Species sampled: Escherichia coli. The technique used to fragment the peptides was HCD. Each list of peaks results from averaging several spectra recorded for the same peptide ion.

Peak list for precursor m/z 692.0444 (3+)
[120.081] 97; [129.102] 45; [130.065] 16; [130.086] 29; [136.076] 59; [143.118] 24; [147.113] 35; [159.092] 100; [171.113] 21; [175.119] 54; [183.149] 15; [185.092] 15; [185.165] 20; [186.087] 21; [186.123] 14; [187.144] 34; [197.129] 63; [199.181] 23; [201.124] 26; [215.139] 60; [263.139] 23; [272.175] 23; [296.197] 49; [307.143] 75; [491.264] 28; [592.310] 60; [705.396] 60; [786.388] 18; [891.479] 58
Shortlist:
- ITVLGC(+57.02)GALGQLWLTALC(+57.02)K (90%)
Mods: carbamidomethylation on C6 and carbamidomethylation on C18; Elemental formula: C93H156N24O25S2; Explained intensity: 68%; Backbone bonds with an ion: 7 of 18; Protein: 2-dehydropantoate 2-reductase (panE, P0A9J4); Order not shown by the fragments: I1-T2, V3-L12, A16-L17
Assignments: 129.102 is y1-18; 130.086 is y1-17; 143.118 is internal LG-28; 147.113 is y1; 159.092 is imm. W; 171.113 is internal LG; 186.087 is internal GQ; 187.144 is a2; 197.129 is b2-18; 201.124 is internal TV; 215.139 is b2; 296.197 is b3-18; 307.143 is y2; 491.264 is y4; 592.310 is y5; 705.396 is y6; 891.479 is y7